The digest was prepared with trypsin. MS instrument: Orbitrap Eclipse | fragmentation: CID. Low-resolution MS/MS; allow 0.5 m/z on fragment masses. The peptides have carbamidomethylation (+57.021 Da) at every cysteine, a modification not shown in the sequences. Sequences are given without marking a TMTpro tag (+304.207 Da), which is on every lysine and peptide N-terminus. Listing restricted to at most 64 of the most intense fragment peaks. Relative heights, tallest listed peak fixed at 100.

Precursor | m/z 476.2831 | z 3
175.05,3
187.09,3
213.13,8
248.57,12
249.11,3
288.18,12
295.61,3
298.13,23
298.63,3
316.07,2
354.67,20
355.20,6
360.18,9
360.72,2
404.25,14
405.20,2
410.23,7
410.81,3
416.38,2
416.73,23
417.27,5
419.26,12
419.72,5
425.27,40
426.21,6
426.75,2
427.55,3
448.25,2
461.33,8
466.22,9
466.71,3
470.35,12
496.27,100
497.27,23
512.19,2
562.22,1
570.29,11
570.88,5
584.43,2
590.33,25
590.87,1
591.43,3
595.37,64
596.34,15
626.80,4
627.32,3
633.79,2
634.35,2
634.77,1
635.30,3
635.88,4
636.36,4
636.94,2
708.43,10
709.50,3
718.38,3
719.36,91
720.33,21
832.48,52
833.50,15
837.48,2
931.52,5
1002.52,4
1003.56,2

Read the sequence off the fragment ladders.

The precursor at m/z 476.2831, charge 3+, has a neutral mass of 1425.827 Da.

We read the y series from the C-terminus, starting from water plus a proton (19.018):
y1 175.05: +156.03 = R
y2 288.18: +113.13 = L/I
y3 425.27: +137.09 = H
y4 496.27: +71.00 = A
y5 595.37: +99.10 = V
y6 708.43: +113.06 = L/I
y7 837.48: +129.05 = E
From the last y ion up to MH+: 589.35 = a gap that could be E + R, or V + W, after taking off the terminal +304.21

b series, N-terminal end first, starting from the mass of a proton (1.007):
b1 404.25: +403.24 = V with the terminal +304.21
b2 461.33: +57.08 = G
b3 590.33: +129.00 = E
b4 719.36: +129.03 = E
b5 832.48: +113.12 = L/I
b6 931.52: +99.04 = V
b7 1002.52: +71.00 = A
Remainder from the last b ion to MH+ minus water: 406.30 = an unread stretch

VGEELVAHLR matches; calculated mass 1425.826 Da. The mass differences alone cannot distinguish L from I.

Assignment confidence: confident, 99%
Labelled peaks: y(1) at 175.05; y(3) 2+ at 213.13; y(4) 2+ at 248.57; y(2) at 288.18; y(5) 2+ at 298.13; y(6) 2+ at 354.67; b(4) 2+ at 360.18; b(1) at 404.25; b(1) iso1 at 405.20; y(7)-H2O 2+ at 410.23; b(5) 2+ at 416.73; y(7) 2+ at 419.26; y(3) at 425.27; y(3) iso1 at 426.21; b(2) at 461.33; b(6) 2+ at 466.22; parent-H2O 3+ at 470.35; y(4) at 496.27; y(4) iso1 at 497.27; b(8) 2+ at 570.29; b(3) at 590.33; y(5) at 595.37; y(5) iso1 at 596.34; b(9) 2+ at 626.80; y(6) at 708.43; y(6) iso1 at 709.50; b(4) at 719.36; b(4) iso1 at 720.33; b(5) at 832.48; b(5) iso1 at 833.50; y(7) at 837.48; b(6) at 931.52; b(7) at 1002.52; b(7) iso1 at 1003.56